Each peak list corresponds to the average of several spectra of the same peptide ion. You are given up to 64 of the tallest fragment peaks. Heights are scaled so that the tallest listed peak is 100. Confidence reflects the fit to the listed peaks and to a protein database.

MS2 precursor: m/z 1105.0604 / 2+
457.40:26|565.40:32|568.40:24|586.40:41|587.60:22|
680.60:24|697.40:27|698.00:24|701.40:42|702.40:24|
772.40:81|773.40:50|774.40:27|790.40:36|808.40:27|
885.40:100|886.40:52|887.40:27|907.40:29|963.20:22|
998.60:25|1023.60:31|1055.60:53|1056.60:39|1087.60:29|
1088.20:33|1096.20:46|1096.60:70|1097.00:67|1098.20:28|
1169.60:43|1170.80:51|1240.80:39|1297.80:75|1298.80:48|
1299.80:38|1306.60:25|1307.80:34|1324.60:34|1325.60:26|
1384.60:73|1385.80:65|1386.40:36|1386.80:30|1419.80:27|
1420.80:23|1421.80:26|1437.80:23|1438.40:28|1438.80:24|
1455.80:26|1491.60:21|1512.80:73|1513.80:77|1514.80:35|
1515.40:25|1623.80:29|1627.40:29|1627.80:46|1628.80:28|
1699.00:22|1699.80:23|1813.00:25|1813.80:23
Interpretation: LGLLNADGASGANGIIADEYFK (0.99)
Formula: C98H153N25O33 | Intensity explained: 62% | Bonds covered: 16 of 21 | Order not fixed by the main ion series: L1-L4, Y20-K22
Interpreted peaks:
457.40  y3
565.40  b6-NH3
568.40  y4-H2O
586.40  y4
697.40  b7
701.40  y5
702.40  y5 isotope
772.40  y6
773.40  y6 isotope
808.40  b9-NH3
885.40  y7
886.40  y7 isotope
998.60  y8
1023.60  b12-NH3
1055.60  y9
1056.60  y9 isotope
1096.20  precursor-H2O^2
1169.60  y10
1240.80  y11
1297.80  y12
1298.80  y12 isotope
1324.60  b15
1325.60  b15 isotope
1384.60  y13
1419.80  b16-H2O
1437.80  b16
1438.80  y14-NH3
1455.80  y14
1512.80  y15
1513.80  y15 isotope
1623.80  b18
1627.80  y16
1628.80  y16 isotope
1699.00  y17
1699.80  y17 isotope
1813.00  y18
1813.80  y18 isotope

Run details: Taxon: Danio rerio. Frag. method: CID. Fragment masses are of low resolution, good to about 0.5 m/z.